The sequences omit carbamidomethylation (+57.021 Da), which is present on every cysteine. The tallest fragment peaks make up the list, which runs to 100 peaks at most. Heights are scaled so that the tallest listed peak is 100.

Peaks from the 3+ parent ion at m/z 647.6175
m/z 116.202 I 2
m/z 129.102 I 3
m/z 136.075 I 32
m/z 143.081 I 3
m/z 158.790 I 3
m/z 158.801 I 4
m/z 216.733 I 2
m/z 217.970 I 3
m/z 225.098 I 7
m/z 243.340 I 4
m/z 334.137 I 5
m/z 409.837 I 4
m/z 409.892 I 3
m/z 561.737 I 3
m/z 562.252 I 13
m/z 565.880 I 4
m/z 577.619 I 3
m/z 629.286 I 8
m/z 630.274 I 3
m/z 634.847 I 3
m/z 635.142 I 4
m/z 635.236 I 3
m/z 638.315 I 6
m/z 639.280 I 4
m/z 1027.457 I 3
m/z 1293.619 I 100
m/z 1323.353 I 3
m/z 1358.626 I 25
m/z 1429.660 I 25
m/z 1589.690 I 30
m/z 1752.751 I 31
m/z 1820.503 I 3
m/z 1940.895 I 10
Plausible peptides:
* STYCATMVQHCEALNR, 90%
Modifications: only the fixed ones
Precursor error: -1.7 ppm
Backbone bonds with an ion: 5 of 15
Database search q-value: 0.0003
From protein: GPN-loop GTPase 3 (GPN3, Q9UHW5)
Measured neutral mass: 1939.831 Da
Stretches of unproven order: S1-T2, M7-R16
Annotated peaks: y10^2 629.286 | y11 1358.626 | y12 1429.660 | y13 1589.690 | y14 1752.751 | b3-H2O 334.137 | Y immonium 136.075

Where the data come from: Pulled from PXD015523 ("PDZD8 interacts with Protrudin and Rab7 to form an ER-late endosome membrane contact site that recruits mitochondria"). Derived from Homo sapiens. The sample: strain: HCT116; material: cells; treatment: DSP crosslinking; extract: immunoprecipitation, on-bead tryptic digest. Peptides were produced with trypsin as the protease. Measured on Q Exactive Plus. These are deconvoluted peaks, so an ion of higher charge, the precursor included, can appear at its 1+ m/z.